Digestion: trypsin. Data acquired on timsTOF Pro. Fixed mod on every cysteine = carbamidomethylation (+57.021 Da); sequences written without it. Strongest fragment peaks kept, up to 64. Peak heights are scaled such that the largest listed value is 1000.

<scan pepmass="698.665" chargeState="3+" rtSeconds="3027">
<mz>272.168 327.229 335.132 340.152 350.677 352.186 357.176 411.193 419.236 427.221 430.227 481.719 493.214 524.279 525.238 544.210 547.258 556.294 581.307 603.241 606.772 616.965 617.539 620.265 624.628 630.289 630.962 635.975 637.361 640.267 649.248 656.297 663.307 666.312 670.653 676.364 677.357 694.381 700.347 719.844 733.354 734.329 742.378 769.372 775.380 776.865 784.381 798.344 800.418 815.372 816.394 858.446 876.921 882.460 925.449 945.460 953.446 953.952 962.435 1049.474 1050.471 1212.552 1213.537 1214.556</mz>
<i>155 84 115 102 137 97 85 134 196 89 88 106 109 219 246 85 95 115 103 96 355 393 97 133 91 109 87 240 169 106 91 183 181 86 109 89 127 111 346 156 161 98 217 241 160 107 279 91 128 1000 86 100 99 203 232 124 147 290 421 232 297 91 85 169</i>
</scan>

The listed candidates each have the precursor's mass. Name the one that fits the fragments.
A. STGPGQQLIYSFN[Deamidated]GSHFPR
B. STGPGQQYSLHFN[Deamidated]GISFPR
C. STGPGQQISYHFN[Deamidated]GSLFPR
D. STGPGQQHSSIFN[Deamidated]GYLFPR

A fits best. The counts of b and y ions that match are 16 for A, 3 for B, 5 for C and 3 for D.

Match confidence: 99%
Fragment matches:
y2: 272.17
y3: 419.24
y4: 556.29
y6: 700.35
y6(2+): 350.68
y7: 815.37
y8: 962.44
y8(2+): 481.72
y9: 1049.47
y9(2+): 525.24
y10: 1212.55
y10(2+): 606.77
y11(2+): 663.31
y12(2+): 719.84
y16(3+): 616.97
y17(2+): 953.45
y17(3+): 635.98
b7: 656.30
b8: 769.37
b9: 882.46
y7-17: 798.34
y13-17(2+): 775.38
PGQQ internal: 411.19
PGQQL internal: 524.28
PGQQLI internal: 637.36
y17(2+)+i: 953.95
y9+i: 1050.47